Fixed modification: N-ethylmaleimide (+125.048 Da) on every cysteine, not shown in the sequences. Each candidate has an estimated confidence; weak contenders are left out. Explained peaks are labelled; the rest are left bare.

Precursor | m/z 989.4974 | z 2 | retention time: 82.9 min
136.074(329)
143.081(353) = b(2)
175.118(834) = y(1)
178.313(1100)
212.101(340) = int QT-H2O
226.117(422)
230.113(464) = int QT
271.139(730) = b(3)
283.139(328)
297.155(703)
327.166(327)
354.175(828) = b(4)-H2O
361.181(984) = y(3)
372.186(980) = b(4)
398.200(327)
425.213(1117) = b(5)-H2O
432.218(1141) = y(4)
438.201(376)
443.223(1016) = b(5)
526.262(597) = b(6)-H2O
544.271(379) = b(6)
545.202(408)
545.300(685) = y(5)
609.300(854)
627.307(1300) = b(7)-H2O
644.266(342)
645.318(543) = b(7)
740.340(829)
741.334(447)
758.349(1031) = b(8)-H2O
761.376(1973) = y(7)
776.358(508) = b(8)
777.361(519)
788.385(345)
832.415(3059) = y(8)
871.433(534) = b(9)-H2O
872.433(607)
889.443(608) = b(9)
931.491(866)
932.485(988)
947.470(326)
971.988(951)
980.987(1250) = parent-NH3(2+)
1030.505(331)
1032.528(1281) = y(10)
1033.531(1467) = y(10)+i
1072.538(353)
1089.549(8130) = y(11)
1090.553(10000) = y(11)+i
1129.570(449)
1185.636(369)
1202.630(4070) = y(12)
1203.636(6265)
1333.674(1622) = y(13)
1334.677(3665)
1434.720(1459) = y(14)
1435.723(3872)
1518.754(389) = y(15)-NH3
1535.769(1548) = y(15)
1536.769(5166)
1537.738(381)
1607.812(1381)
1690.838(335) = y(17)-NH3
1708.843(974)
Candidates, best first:
1) AAQTATTMIGTVASEIAGER [99%]
Molecular formula: C81H140N24O31S
Theoretical neutral mass: 1976.9837 Da
Share of listed intensity explained: 60%
Bond coverage: 15 of 19
Measured neutral mass: 1976.980 Da
Residues whose order the peaks leave open: T11-V12, S14-E15, G18-E19

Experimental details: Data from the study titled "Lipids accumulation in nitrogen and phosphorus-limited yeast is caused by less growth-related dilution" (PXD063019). Organisms in this study: Yarrowia lipolytica and Rhodotorula toruloides. Experimental condition: strain: IFO0880; material: cells; method: label-free data-dependent acquisition, Orbitrap Fusion Lumos. Proteolytic enzyme: trypsin. Fragmentation: HCD.